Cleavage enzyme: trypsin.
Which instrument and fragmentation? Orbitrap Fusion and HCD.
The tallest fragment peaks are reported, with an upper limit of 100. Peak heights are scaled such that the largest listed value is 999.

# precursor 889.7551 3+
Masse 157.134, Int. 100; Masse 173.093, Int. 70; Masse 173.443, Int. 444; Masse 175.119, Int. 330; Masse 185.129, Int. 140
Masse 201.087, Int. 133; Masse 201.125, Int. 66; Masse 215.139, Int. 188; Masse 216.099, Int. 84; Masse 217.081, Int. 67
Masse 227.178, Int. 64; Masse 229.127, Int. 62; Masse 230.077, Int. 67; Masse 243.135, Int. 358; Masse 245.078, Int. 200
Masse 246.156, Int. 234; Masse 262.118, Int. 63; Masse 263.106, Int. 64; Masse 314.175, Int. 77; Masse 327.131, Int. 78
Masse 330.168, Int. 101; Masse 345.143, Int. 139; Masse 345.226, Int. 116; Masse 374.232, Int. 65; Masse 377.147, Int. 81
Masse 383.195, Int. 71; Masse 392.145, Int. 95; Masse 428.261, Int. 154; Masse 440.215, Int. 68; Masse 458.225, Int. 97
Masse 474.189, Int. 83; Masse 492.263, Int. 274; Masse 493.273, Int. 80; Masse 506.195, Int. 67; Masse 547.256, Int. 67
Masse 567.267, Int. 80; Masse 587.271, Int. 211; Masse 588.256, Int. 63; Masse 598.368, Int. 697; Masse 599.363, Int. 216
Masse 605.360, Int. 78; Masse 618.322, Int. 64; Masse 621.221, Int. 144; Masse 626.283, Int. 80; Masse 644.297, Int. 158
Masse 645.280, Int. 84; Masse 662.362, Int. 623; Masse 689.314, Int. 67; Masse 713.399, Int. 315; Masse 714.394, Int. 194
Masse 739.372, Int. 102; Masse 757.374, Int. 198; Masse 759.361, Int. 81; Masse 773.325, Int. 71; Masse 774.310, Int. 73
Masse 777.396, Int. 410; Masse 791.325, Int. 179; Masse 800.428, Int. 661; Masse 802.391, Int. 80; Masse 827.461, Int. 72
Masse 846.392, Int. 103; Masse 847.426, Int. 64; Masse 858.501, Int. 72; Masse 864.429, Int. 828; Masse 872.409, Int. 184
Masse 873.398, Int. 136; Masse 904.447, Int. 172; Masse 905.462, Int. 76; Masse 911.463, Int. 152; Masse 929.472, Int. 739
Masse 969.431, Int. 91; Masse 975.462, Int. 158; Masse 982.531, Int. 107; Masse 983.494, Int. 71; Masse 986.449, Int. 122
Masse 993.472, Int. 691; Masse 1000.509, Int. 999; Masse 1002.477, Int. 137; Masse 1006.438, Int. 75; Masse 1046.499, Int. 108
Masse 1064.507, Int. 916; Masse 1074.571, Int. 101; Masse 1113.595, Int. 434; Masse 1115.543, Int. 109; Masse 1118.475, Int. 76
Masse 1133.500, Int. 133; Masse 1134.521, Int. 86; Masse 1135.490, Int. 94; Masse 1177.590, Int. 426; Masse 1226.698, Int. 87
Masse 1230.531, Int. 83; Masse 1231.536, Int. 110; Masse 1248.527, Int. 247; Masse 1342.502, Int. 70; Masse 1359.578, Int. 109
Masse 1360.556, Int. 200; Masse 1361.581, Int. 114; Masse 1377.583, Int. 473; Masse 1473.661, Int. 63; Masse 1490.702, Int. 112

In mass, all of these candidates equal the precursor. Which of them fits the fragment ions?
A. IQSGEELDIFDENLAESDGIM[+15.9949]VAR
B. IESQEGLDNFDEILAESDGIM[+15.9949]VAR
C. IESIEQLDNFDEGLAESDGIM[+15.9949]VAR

Answer: B

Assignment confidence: almost certain, 99%
Annotation: [(175.119, "y1+"), (246.156, "y2+"), (345.226, "y3+"), (492.263, "y4+"), (662.362, "y6+"), (777.396, "y7+"), (864.429, "y8+"), (993.472, "y9+"), (1064.507, "y10+"), (1177.590, "y11+"), (243.135, "b2+"), (330.168, "b3+"), (458.225, "b4+"), (587.271, "b5+"), (644.297, "b6+"), (757.374, "b7+"), (872.409, "b8+"), (986.449, "b9+"), (1133.500, "b10+"), (1248.527, "b11+"), (1377.583, "b12+"), (229.127, "y2-NH3+"), (428.261, "y4-CH4SO+"), (598.368, "y6-CH4SO+"), (713.399, "y7-CH4SO+"), (800.428, "y8-CH4SO+"), (929.472, "y9-CH4SO+"), (975.462, "y9-H2O+"), (1000.509, "y10-CH4SO+"), (1046.499, "y10-H2O+"), (1113.595, "y11-CH4SO+"), (759.361, "y14-NH3++"), (440.215, "b4-H2O+"), (626.283, "b6-H2O+"), (739.372, "b7-H2O+"), (969.431, "b9-NH3+"), (1230.531, "b11-H2O+"), (1359.578, "b12-H2O+"), (1360.556, "b12-NH3+"), (1473.661, "b13-NH3+"), (215.139, "a2+"), (157.134, "internal-LA-CO"), (173.093, "internal-AE-CO"), (185.129, "internal-LA"), (201.087, "internal-AE"), (216.099, "internal-SQ"), (217.081, "internal-ES"), (227.178, "internal-IL"), (230.077, "internal-DN"), (245.078, "internal-DE"), (262.118, "internal-NF"), (263.106, "internal-FD"), (327.131, "internal-ESQ-H2O"), (345.143, "internal-ESQ"), (377.147, "internal-DNF"), (392.145, "internal-FDE"), (1231.536, "b11-H2O+ iso1")]